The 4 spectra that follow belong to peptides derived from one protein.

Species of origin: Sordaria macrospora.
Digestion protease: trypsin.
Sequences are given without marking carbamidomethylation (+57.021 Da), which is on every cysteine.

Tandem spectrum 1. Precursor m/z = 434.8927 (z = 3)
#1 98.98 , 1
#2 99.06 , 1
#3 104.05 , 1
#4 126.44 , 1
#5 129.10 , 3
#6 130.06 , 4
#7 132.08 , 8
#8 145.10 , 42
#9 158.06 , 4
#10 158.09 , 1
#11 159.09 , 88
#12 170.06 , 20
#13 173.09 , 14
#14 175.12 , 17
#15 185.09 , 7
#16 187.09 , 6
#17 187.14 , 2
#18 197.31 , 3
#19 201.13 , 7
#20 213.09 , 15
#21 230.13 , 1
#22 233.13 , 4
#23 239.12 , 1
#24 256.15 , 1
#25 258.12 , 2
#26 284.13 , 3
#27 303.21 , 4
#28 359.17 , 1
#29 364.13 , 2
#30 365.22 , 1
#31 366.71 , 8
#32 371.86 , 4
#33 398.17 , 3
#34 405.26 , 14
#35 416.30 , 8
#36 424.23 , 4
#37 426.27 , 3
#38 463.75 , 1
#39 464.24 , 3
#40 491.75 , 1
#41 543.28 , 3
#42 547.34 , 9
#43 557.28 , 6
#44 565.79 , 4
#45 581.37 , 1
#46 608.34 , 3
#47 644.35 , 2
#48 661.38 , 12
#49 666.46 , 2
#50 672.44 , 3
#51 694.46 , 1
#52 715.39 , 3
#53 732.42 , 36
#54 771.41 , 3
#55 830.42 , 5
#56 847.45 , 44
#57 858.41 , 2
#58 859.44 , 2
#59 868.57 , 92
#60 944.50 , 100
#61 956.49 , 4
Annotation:
ion	m/z
y1 +R	175.12
y2 +K	303.21
y3 +L	416.30
y4 +M	547.34
y5 +N	661.38
y6 +A	732.42
y6^2	366.71
y7 +D	847.45
y7^2	424.23
y8 +P	944.50
y9^2 +W	565.79
b2 +TA	173.09
b3 +W	359.17
y1-17	158.09
y5-17	644.35
y6-17	715.39
y7-17	830.42
y8-18^2	463.75
y8-17^2	464.24
y9-17^2	557.28
a2	145.10
int. PD-28	185.09
int. PD	213.09
int. AW-28	230.13
int. AW	258.12
int. PDA	284.13
int. PDAN	398.17
Imm-M	104.05
Imm-W	159.09
Ranked matches: {"TAWPDANMLKR": "99%"}

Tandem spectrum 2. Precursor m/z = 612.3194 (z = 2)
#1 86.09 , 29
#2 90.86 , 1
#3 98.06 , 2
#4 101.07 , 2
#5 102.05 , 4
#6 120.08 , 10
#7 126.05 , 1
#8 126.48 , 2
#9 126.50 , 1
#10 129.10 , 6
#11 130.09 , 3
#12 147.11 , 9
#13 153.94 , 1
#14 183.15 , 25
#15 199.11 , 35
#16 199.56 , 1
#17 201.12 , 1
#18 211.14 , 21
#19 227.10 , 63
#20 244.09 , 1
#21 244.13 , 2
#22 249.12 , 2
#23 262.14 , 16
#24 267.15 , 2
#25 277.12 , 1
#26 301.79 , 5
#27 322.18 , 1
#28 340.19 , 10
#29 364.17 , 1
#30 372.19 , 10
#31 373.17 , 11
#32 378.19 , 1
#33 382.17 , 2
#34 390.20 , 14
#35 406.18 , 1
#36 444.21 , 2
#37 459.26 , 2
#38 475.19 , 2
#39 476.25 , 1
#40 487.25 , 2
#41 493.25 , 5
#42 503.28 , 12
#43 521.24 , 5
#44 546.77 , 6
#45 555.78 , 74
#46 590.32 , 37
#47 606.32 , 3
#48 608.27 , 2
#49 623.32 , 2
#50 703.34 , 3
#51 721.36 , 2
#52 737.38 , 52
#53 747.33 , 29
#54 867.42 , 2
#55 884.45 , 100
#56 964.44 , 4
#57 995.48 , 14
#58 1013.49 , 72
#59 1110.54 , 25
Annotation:
ion	m/z
y1 +K	147.11
y2 +D	262.14
y3 +Q	390.20
y4 +L	503.28
y5 +S	590.32
y6 +F	737.38
y7 +F	884.45
y8 +E	1013.49
y9 +P	1110.54
y9^2	555.78
b2 +LP	211.14
b3 +E	340.19
b4 +F	487.25
b6 +FS	721.36
y1-18	129.10
y1-17	130.09
y2-18	244.13
y3-18	372.19
y3-17	373.17
y7-17	867.42
y8-18	995.48
y9-18^2	546.77
b3-18	322.18
b6-18	703.34
a2	183.15
a4	459.26
int. PE-28	199.11
int. SL	201.12
int. PE	227.10
int. QD	244.09
int. EF-28	249.12
int. EF	277.12
int. FFS-18	364.17
int. FFS	382.17
int. SLQD	444.21
int. PEFF	521.24
int. PEFFS	608.27
Imm-L/I	86.09
Imm-Q	101.07
Imm-E	102.05
Imm-F	120.08
Ranked matches: {"LPEFFSLQDK": "99%"}

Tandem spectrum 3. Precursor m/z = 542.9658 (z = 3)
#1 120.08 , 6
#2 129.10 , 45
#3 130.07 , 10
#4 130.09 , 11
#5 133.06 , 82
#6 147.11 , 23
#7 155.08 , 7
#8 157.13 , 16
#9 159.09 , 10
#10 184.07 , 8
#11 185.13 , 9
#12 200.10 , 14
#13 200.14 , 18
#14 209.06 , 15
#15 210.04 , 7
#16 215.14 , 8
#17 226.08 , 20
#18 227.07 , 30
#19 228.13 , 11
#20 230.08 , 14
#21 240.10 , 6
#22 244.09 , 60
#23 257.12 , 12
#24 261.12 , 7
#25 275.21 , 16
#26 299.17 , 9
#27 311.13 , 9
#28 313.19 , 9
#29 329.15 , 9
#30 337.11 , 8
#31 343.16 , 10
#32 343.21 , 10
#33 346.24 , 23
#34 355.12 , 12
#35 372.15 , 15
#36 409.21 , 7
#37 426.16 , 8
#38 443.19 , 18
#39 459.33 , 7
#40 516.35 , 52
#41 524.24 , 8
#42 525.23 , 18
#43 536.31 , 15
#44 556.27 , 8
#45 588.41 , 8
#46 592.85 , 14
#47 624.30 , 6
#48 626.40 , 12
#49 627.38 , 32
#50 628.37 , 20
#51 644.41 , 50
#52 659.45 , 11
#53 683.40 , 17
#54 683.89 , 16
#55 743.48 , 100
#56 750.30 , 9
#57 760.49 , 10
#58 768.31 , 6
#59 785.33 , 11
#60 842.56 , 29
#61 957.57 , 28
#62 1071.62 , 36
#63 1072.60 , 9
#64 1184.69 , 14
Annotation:
ion	m/z
y1 +K	147.11
y2 +K	275.21
y3 +A	346.24
y4 +I	459.33
y5 +G	516.35
y6 +Q	644.41
y7 +V	743.48
y9 +DV	957.57
y10 +N	1071.62
y10^2	536.31
y11 +L	1184.69
y11^2	592.85
y12^2 +A	628.37
b2 +DQ	244.09
b3 +Q	372.15
b4 +A	443.19
b5 +L	556.27
b7 +ND	785.33
y1-18	129.10
y1-17	130.09
y6-17	627.38
y13-18^2	683.40
y13-17^2	683.89
b2-18	226.08
b2-17	227.07
b3-17	355.12
b4-17	426.16
b7-17	768.31
int. AL-28	157.13
int. AL	185.13
int. QA	200.10
int. AK	200.14
int. LN	228.13
int. ND	230.08
int. QQ	257.12
int. ALN	299.17
int. QAL	313.19
int. NDV	329.15
int. LND	343.16
Ranked matches: {"DQQALNDVVQGIAKK": "99%"}

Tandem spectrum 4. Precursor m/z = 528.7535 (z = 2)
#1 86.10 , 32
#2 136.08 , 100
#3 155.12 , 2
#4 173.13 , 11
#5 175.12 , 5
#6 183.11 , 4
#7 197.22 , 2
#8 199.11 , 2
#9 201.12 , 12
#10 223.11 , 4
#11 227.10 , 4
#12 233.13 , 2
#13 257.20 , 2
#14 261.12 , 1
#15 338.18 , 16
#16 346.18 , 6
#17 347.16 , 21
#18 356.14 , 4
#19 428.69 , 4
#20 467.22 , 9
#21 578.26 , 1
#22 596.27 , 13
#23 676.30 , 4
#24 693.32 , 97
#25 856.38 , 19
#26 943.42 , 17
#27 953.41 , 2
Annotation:
ion	m/z
y1 +R	175.12
y2 +Y	338.18
y3 +E	467.22
y4 +E	596.27
y5 +P	693.32
y5^2	347.16
y6 +Y	856.38
y6^2	428.69
y7 +S	943.42
b2 +LS	201.12
y4-18	578.26
y5-17	676.30
b2-18	183.11
b3-18	346.18
a2	173.13
int. PE-28	199.11
int. PE	227.10
int. YP-28	233.13
int. YP	261.12
int. PEE	356.14
Imm-L/I	86.10
Imm-Y	136.08
Ranked matches: {"LSYPEEYR": "99%"}

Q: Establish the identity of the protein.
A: Uncharacterized protein (SMACR_04992, A0A8S8ZZE8).

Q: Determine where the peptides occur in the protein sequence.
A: LPEFFSLQDK (77-86), DQQALNDVVQGIAKK (153-167), TAWPDANMLKR (295-305), LSYPEEYR (306-313).

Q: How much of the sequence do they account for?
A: Out of 341 residues, 44; that is 13%.